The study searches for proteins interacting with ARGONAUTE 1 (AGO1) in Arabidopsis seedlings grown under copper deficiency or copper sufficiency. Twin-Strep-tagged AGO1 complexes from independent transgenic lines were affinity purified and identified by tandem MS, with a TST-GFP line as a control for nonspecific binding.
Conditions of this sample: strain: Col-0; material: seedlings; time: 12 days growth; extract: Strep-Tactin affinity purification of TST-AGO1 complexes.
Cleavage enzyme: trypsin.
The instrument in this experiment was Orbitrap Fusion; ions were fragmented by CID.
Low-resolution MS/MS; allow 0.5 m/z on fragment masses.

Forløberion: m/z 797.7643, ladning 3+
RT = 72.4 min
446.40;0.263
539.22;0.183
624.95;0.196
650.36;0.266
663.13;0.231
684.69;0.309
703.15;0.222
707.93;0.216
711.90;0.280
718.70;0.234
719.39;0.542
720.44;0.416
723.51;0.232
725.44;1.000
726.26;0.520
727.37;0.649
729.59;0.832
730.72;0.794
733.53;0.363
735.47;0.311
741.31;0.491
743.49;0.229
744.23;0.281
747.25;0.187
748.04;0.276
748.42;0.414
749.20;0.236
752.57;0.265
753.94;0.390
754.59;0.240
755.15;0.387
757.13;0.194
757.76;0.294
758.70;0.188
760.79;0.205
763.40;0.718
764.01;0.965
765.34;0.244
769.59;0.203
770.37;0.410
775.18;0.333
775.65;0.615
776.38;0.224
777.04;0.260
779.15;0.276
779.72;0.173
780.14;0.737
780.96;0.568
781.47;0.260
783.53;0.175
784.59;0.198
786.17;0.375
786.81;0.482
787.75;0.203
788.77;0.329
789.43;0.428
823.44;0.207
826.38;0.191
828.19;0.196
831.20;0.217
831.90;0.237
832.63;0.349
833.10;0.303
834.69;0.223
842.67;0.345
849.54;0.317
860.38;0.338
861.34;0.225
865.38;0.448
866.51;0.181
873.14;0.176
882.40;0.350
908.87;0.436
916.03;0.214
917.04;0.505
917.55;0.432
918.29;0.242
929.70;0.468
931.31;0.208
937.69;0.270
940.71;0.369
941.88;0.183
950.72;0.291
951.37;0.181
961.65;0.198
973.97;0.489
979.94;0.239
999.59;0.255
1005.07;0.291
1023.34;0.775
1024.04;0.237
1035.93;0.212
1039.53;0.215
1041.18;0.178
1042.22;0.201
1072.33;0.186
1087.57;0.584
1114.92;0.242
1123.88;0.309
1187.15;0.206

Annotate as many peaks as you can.
- 446.40: y(4)
- 729.59: y(7)
- 842.67: y(8)
- 865.38: y(16) 2+
- 1023.34: y(19) 2+
- 1087.57: y(20) 2+
- 663.13: b(6)
- 775.65: b(14) 2+
- 831.90: b(15) 2+
- 860.38: b(16) 2+
- 917.04: b(17) 2+
- 973.97: b(18) 2+
- 937.69: y(9)-H2O

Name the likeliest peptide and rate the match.
SMQSTQSNPDRFGLLGLLSVIK
Probability: 0.99

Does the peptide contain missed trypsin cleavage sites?
Missed after R11; count 1.